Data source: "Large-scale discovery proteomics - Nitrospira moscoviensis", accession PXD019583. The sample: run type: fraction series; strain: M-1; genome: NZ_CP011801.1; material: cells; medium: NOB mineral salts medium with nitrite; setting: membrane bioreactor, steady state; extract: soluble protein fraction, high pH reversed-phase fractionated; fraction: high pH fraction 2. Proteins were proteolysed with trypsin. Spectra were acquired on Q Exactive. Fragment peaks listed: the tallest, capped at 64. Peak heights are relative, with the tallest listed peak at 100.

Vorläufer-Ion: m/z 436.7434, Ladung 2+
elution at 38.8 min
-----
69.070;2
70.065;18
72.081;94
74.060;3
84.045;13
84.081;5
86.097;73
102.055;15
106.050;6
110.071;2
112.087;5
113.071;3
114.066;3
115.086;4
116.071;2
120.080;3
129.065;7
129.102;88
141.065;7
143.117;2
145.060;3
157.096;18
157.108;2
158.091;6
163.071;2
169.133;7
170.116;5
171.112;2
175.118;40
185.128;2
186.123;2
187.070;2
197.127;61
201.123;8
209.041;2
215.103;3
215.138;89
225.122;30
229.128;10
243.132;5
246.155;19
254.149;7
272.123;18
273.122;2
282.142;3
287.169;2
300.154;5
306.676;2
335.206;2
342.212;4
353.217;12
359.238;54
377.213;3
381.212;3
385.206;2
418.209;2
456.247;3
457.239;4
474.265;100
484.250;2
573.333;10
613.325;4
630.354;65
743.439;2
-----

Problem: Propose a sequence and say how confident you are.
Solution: ELGVDLAR
ID confidence: 0.99

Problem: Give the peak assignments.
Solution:
- 72.081: imm. V
- 84.045: imm. E-18
- 86.097: imm. L/I
- 102.055: a1
- 112.087: imm. R-17
- 129.102: int. GV-28
- 143.117: int. LG-28
- 157.096: int. GV
- 157.108: y1-18
- 158.091: y1-17
- 171.112: int. LG
- 175.118: y1
- 185.128: int. LA
- 215.103: int. VD
- 215.138: a2
- 225.122: b2-18
- 229.128: y2-17
- 243.132: b2
- 246.155: y2
- 272.123: int. GVD
- 282.142: b3-18
- 287.169: y5^2
- 300.154: b3
- 306.676: y6-18^2
- 342.212: y3-17
- 359.238: y3
- 381.212: b4-18
- 385.206: int. LGVD
- 457.239: y4-17
- 474.265: y4
- 573.333: y5
- 613.325: y6-17
- 630.354: y6
- 743.439: y7

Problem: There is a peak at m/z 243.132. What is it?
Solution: m/z 243.132: b2, the first 2 residues (EL), charge 1+.

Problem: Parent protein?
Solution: Dihydrolipoamide acetyltransferase component of pyruvate dehydrogenase complex (aceF, A0A0K2GHK3), residues 158 to 165.